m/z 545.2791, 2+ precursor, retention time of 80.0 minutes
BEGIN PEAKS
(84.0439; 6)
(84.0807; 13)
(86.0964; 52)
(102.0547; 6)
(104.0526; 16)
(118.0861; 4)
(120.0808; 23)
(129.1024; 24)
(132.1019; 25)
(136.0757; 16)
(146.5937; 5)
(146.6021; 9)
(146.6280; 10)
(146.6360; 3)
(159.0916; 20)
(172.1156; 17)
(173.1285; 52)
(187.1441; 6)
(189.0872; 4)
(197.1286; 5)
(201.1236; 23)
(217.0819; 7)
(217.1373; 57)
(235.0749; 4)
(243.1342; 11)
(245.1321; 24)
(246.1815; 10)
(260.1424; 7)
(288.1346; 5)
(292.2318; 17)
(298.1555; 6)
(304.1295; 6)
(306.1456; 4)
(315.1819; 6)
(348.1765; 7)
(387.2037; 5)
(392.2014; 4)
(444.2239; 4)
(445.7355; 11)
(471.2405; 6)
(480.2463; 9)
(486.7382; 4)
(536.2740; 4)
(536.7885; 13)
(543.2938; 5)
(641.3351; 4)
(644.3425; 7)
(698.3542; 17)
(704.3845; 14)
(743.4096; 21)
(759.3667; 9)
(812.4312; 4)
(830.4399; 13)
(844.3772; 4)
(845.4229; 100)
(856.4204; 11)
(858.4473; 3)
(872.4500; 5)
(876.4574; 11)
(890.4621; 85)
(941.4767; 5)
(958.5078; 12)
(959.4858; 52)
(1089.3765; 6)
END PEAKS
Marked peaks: y1 118.0861, y2 246.1815, y5 641.3351, y6 698.3542, y7 845.4229, y8 958.5078, b2 245.1321, b3 392.2014, b7 844.3772, b8++ 486.7382, y8-NH3 941.4767, y8-NH3++ 471.2405, a2 217.1373, precursor-H2O++ 536.2740, int(FGT-H2O) 288.1346, int(FGT) 306.1456, imm K-NH3 84.0807, imm L/I 86.0964, imm M 104.0526, imm F 120.0808, imm Y 136.0757
Peptide matches:
* MLFGTYMKV (prob. 0.99)
Mods: none
Chemical formula: C51H80N10O12S2
Monoisotopic mass: 1088.5399 Da
Backbone bonds with an ion: 6 of 8
Organism: Homo sapiens
Residues the ladder does not order: T5-M7
Probably mixed in: SLWKEVSEL, 2+, precursor 545.79. Ions: y1 132.1019, b2 201.1236, y3 348.1765, b3 387.2037, b5 644.3425, y6 704.3845, b6 743.4096, b7 830.4399, y7 890.4621, b8 959.4858

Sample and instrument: The sample was taken from Homo sapiens. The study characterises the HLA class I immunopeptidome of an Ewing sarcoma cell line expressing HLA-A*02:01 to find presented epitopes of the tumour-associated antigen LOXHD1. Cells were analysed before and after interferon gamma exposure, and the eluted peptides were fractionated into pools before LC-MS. Experimental condition: run type: fraction series; strain: SK-N-MC expressing HLA-A*02:01; material: cells; health: Ewing sarcoma; treatment: untreated; extract: HLA class I peptides (bb7.2 immunoprecipitation); fraction: 2. The spectra come from peptides that were not subjected to protease digestion. What were the spectra measured on? Orbitrap Fusion.